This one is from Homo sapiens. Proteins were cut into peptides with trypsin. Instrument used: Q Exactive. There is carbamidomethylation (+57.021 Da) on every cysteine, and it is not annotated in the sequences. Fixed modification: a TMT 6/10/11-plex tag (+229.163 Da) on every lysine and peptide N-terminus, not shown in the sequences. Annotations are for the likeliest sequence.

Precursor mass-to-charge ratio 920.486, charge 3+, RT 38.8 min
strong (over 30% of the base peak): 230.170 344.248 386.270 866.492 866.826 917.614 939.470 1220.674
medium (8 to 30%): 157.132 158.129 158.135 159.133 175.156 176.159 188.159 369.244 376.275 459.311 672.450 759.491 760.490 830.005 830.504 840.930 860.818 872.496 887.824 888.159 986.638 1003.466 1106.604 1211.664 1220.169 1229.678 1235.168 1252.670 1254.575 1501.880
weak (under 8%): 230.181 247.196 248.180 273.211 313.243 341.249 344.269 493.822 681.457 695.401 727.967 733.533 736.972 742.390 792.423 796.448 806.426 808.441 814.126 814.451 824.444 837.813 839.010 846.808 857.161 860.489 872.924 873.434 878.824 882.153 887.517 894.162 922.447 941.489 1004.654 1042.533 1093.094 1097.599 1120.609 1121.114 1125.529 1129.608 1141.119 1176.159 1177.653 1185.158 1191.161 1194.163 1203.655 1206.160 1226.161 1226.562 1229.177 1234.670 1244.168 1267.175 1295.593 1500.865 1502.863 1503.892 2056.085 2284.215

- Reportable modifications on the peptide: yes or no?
  Yes. To report: oxidation on M3 and phosphorylation on S11.

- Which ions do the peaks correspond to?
  376.28 is y1+ +K, 733.53 is y2+ +K, 917.61 is y4+ +PS, 459.31 is y4++, 386.27 is b1+ +R, 1003.47 is b6+, 986.64 is y5-H3PO4+, 493.82 is y5-H3PO4++, 672.45 is y6-H3PO4++, 736.97 is y7-H3PO4++, 830.01 is y9-H3PO4++, 887.52 is y10-H3PO4++, 695.40 is b4-CH4SO+, 824.44 is b5-CH4SO+, 939.47 is b6-CH4SO+, 1125.53 is b8-CH4SO+, 1254.58 is b9-CH4SO+, 872.92 is b11-H3PO4++, 887.82 is p-H3PO4+++, 230.17 is tag ion, 830.50 is y9-H3PO4++ M+1, 888.16 is p-H3PO4+++ M+1

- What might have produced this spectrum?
  RPM(+15.99)EEDGEEKS(+79.97)PSKK
Est. probability: 99%
Alternative assignments: nothing close

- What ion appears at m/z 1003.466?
  For m/z 1003.466, the assignment is b6+: the first 6 residues (RPMEED), charge 1+.

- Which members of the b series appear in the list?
  b1 and b6.

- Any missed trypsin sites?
  2 found, after K10 and K14.

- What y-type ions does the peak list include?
  y1, y2 and y4.